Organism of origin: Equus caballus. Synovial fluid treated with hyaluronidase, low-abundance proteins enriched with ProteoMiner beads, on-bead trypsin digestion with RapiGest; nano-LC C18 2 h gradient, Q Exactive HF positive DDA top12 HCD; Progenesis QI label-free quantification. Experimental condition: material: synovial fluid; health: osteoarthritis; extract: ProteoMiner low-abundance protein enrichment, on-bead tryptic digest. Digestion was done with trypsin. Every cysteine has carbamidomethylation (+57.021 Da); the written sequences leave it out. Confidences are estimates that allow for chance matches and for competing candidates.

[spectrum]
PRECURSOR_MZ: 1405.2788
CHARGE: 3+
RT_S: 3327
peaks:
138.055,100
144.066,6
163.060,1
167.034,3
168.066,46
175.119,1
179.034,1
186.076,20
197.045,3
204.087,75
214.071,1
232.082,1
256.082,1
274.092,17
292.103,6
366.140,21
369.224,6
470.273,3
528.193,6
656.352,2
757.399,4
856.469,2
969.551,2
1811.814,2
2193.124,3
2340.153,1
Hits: none found
Observed mass: 4212.815 Da